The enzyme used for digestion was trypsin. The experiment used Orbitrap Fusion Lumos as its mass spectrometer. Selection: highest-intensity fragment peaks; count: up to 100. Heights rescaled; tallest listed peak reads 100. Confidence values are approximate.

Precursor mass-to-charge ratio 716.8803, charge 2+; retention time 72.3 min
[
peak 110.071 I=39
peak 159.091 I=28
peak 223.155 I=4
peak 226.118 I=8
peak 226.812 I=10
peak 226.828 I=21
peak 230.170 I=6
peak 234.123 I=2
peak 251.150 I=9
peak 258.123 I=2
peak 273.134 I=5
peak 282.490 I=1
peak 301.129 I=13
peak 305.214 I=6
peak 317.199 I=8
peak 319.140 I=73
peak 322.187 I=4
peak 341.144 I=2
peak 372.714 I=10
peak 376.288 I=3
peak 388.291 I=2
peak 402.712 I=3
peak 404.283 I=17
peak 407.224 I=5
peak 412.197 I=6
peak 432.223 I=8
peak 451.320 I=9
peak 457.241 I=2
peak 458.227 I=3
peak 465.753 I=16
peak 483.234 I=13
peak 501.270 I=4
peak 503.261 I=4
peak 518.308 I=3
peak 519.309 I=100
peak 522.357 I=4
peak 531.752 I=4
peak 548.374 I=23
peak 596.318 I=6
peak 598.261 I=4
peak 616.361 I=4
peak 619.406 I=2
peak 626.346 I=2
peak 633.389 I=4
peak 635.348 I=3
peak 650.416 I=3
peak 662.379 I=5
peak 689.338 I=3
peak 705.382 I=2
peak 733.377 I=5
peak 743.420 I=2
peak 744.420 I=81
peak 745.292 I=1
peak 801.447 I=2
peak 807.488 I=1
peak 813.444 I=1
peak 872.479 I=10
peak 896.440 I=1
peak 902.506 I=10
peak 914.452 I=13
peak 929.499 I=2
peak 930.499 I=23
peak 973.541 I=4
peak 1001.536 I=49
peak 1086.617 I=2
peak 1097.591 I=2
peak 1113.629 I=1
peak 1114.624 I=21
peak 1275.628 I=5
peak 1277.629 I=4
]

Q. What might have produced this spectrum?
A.
- (tmtpro)-VDPQWAIHY	99%

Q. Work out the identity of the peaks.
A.
mz,ion
110.071,immonium H
159.091,immonium W
223.155,internal IH-CO
226.118,internal PQ
251.150,internal IH
258.123,internal WA
301.129,y2-H2O
305.214,whole tag
319.140,y2
322.187,internal AIH
341.144,internal DPQ
376.288,a1
404.283,b1
412.197,internal PQW
432.223,y3
483.234,internal PQWA
503.261,y4
519.309,b2
596.318,internal PQWAI
616.361,b3
626.346,b8++
689.338,y5
733.377,internal PQWAIH
744.420,b4
902.506,a5
914.452,y7
930.499,b5
973.541,a6
1001.536,b6
1097.591,b7-NH3
1114.624,b7